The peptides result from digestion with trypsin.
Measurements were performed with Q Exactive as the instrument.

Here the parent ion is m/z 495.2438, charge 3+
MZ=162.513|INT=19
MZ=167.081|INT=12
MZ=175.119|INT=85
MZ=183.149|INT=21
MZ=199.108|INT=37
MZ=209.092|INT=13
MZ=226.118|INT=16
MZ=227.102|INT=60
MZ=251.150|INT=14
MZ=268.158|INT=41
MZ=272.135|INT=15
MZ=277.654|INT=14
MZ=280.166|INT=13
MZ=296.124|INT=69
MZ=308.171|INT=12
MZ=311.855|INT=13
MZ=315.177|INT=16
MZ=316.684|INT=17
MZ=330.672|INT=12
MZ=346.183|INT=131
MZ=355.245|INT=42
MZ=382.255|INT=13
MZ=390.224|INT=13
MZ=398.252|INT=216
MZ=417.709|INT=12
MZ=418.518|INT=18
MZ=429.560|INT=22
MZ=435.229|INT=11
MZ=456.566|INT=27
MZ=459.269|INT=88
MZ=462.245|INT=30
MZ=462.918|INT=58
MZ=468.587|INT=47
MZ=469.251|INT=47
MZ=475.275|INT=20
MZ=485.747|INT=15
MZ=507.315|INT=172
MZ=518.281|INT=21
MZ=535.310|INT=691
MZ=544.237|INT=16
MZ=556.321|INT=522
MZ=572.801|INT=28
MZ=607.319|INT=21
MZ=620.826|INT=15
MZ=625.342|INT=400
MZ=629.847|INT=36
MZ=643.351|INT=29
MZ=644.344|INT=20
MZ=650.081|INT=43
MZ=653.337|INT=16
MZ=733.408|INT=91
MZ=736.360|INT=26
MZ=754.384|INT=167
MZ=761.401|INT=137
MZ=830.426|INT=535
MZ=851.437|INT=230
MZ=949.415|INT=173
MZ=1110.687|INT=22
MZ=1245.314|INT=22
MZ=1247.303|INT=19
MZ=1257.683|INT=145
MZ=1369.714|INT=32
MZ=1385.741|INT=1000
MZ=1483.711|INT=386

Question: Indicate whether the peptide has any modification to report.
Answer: Yes. The peptide carries the following: phosphorylation on S8.

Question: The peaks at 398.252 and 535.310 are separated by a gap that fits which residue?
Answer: The residue mass of histidine (H) is 137.059, which matches the gap of 137.058.

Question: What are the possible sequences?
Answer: GALRHPES(+79.97)PLGNR [99%]

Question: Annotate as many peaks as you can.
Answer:
y1 175.119
int(PE-CO) 199.108
int(PE-H2O) 209.092
int(PE) 227.102
b5^2 268.158
y2-NH3 272.135
b6-NH3^2 308.171
b6^2 316.684
y3 346.183
b4 398.252
y4 459.269
a5 507.315
b5-NH3 518.281
b5 535.310
y5 556.321
y10-H3PO4^2 572.801
y6-H3PO4 625.342
a7 733.408
y7-H3PO4 754.384
b7 761.401
b8-H3PO4 830.426
y8-H3PO4 851.437
y8 949.415
y11-H3PO4 1257.683
prec 1483.711

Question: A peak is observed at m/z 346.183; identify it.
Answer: m/z 346.183 is identified as y3, representing the last 3 residues (GNR), charge 1+.